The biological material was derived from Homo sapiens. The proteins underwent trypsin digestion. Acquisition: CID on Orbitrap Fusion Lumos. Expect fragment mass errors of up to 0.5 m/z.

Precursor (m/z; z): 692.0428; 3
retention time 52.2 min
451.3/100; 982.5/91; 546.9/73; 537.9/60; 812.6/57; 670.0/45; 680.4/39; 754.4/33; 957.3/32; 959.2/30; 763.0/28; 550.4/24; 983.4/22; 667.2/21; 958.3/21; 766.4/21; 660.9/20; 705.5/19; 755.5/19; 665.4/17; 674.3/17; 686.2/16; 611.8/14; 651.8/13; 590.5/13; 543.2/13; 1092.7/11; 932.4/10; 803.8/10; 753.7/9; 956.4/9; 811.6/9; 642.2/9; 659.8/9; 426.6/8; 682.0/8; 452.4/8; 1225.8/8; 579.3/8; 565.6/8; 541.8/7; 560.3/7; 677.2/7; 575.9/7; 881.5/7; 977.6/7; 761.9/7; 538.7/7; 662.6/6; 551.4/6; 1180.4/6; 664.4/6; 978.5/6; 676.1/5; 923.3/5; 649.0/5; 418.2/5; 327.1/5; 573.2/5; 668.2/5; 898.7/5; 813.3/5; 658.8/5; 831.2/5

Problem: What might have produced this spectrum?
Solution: {"[+304.2071]-QYASPMPTQTDVK[+304.2071]": "99%"}

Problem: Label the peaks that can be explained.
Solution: 451.3: y1 | 550.4: y2 | 665.4: y3 | 766.4: y4 | 1092.7: y7 | 546.9: y7 2+ | 660.9: y9 2+ | 754.4: b4 | 982.5: b6 | 1180.4: b8 | 705.5: b10 2+ | 763.0: b11 2+ | 812.6: b12 2+ | 977.6: y6-H2O | 537.9: y7-H2O 2+ | 651.8: y9-H2O 2+ | 579.3: b2-NH3 | 686.2: parent-H2O 3+ | 452.4: y1 M+1 | 551.4: y2 M+1 | 755.5: b4 M+1 | 983.4: b6 M+1

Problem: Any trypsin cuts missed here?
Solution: No.